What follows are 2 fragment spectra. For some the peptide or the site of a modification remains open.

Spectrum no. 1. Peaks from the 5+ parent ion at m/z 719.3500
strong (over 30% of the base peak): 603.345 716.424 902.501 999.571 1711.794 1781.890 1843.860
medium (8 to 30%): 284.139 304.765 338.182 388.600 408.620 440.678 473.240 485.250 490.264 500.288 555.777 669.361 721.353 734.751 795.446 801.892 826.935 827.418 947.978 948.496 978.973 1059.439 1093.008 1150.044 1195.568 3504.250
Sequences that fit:
  LASLHFPEDANVNDILDQAEVTYPWLLQSGAK with a calcium ion in place of two protons (+37.947 Da) (unlocalised) (40%)
Peak labels:
- y5, 490.264
- y6, 603.345
- y7, 716.424
- y8, 902.501
- y9, 999.571
- y9++, 500.288
- y16, 1843.860
- y17++, 978.973
- y19++, 1093.008
- y20++, 1150.044
- b6, 669.361
- b11, 1195.568
- y5-NH3, 473.240
- internal-PW, 284.139
- internal-SLH, 338.182
- internal-SLHF, 485.250

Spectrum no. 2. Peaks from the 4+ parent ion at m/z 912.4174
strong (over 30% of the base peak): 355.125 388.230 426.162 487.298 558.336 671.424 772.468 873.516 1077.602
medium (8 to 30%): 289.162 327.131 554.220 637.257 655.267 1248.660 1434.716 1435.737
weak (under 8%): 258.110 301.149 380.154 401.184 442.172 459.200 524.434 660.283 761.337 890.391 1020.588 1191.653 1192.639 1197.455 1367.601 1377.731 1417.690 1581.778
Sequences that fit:
  AN(-nh3)GEAQTC(cam)GPYTVTSSWSGQFGEGNGFTTLAVVNR (70%)
Peak labels:
- y2, 289.162
- y3, 388.230
- y4, 487.298
- y5, 558.336
- y6, 671.424
- y7, 772.468
- y8, 873.516
- y9, 1020.588
- y10, 1077.602
- y11, 1191.653
- y12, 1248.660
- b4, 355.125
- b5, 426.162
- b6, 554.220
- b7, 655.267
- b7-H2O, 637.257
- a4, 327.131
- internal-GEA, 258.110
- internal-AQT, 301.149
- internal-WSGQ, 459.200

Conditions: Species: Verticillium dahliae JR2. The sample: strain: JR2; material: mycelium; medium: potato dextrose medium; time: 72 h growth; extract: GFP-Trap affinity pull-down. The digesting enzyme was trypsin. For these measurements the instrument was Q Exactive HF. Fragments with a clear isotope pattern were recalculated as singly charged ions.